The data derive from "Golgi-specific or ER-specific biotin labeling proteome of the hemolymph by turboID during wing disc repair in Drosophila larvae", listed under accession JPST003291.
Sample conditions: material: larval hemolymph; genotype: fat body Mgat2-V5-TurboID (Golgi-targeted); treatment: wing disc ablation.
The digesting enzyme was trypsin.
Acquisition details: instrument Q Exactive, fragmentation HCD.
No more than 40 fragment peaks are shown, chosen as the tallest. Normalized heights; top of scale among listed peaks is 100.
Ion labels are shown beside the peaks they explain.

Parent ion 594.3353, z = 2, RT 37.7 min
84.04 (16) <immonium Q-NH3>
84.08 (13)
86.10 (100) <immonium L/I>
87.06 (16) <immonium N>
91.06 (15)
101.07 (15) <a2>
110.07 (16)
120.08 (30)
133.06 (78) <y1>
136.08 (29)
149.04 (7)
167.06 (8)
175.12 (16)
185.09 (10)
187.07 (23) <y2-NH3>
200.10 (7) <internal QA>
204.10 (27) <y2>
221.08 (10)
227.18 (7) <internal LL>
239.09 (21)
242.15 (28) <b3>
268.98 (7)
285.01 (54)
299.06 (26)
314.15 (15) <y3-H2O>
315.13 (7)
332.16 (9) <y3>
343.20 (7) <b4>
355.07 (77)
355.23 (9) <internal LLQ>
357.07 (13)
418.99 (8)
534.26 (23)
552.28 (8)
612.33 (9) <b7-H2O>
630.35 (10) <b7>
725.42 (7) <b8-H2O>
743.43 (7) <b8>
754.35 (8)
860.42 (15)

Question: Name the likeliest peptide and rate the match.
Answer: AGITSSLLLQAN
Match probability: 99%

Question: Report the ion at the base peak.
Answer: That's immonium L/I at m/z 86.10, in other words the immonium ion of leucine or isoleucine.

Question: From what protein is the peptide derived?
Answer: Apolipophorins (apolpp, Q9V496), residues 211 to 222; it is shared, with other genes numbering 1.